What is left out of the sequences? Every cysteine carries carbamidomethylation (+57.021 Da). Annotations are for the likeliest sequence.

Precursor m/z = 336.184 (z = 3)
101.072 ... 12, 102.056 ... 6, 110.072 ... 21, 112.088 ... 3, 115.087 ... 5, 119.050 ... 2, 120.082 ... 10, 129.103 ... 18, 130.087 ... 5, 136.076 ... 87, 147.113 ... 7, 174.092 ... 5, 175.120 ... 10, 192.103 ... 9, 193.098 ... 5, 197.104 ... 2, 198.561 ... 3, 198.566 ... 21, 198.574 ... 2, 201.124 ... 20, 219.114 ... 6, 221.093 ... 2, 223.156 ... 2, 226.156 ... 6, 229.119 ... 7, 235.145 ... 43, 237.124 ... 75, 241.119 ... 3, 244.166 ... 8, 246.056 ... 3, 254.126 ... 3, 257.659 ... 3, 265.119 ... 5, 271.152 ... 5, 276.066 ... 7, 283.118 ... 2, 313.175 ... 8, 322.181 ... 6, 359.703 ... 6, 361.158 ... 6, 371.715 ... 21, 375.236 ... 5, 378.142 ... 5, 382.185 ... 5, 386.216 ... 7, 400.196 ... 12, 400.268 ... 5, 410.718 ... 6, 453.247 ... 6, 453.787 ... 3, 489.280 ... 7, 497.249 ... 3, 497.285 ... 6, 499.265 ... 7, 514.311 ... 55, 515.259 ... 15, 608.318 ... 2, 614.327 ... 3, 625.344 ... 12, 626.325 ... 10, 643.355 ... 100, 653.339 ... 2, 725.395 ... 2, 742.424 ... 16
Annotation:
- y(1) +K, 147.113
- y(2) +P, 244.166
- y(3) +R, 400.268
- y(4) +N, 514.311
- y(4)^2, 257.659
- y(5) +E, 643.355
- y(5)^2, 322.181
- y(6) +V, 742.424
- y(6)^2, 371.715
- y(7)^2 +Y, 453.247
- b(2) +TY, 265.119
- y(1)-H2O, 129.103
- y(1)-NH3, 130.087
- y(2)-H2O, 226.156
- y(4)-NH3, 497.285
- y(5)-H2O, 625.344
- y(5)-NH3, 626.325
- y(5)-H2O^2, 313.175
- y(6)-NH3, 725.395
- a(2), 237.124
- int(VE-CO), 201.124
- int(VE), 229.119
- int(NR), 271.152
- int(ENR-H2O), 382.185
- int(ENR), 400.196
- int(ENRP), 497.249
- int(VENR), 499.265
- imm E, 102.056
- imm R-NH3, 112.088
- imm Y, 136.076
Candidate: TYVENRPK, probability 99%
Mods: none; Share of listed intensity explained: 68%; Bond coverage: 7 of 7; Observed mass: 1005.530 Da

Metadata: The sample derives from Homo sapiens. Sample conditions: strain: HEK293; material: cells; fraction: 13. Protease: trypsin. Note that fragmentation was by HCD.